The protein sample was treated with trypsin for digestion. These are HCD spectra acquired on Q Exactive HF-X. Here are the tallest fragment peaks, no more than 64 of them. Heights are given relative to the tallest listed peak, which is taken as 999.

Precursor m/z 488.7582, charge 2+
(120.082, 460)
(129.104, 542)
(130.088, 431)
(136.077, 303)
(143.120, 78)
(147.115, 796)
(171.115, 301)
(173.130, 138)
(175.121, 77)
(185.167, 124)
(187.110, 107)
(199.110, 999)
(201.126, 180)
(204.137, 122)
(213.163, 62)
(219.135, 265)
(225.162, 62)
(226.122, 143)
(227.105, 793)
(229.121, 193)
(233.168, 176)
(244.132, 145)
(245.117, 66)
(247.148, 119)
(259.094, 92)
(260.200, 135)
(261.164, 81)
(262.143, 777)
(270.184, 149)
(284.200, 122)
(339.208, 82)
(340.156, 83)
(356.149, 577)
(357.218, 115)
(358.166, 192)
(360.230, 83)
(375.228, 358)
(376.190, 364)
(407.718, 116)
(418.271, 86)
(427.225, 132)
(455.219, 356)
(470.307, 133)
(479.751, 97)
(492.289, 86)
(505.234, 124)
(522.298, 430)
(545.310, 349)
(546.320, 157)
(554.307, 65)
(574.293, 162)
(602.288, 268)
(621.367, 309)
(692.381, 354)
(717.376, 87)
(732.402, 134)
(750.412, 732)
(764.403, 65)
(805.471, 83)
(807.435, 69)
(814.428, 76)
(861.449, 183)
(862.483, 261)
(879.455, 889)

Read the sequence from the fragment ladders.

The neutral mass of the precursor (m/z 488.7582, 2+) is 975.502 Da.

Beginning at water plus a proton (19.018), read the y ions from the C-terminus:
y1 147.115: +128.097 = K
y2 262.143: +115.028 = D
y3 375.228: +113.085 = L/I
y4 522.298: +147.070 = F
y5 621.367: +99.069 = V
y6 750.412: +129.045 = E
y7 879.455: +129.043 = E
Interval from the last y ion to the full peptide (MH+): 97.05 = P

b-ion ladder, read starting at the N-terminus, from a single proton (1.007):
b2 227.105: +226.098 = possibly E + P (order not shown)
b3 356.149: +129.044 = E
b4 455.219: +99.070 = V
b5 602.288: +147.069 = F
Beyond the last b ion, up to the whole peptide (MH+, less water): 356.21 = a gap (residues unknown)

Assigned peptide PEEVFIDK, theoretical mass 975.491 Da. Caveat: nothing in these steps tells L from I.

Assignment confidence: high, 99%
Fragment annotation:
120.082 imm F
129.104 y1-H2O
130.088 y1-NH3
147.115 y1
199.110 a2
201.126 int EV-CO
227.105 b2
229.121 int EV
233.168 int FI-CO
244.132 y2-H2O
245.117 y2-NH3
247.148 int VF
259.094 int EE
261.164 int FI
262.143 y2
340.156 int EEV-H2O
356.149 b3
357.218 y3-H2O
358.166 int EEV
360.230 int VFI
375.228 y3
376.190 int EVF
427.225 a4
455.219 b4
479.751 parent-H2O²⁺
505.234 int EEVF
522.298 y4
574.293 a5
602.288 b5
621.367 y5
732.402 y6-H2O
750.412 y6
861.449 y7-H2O
879.455 y7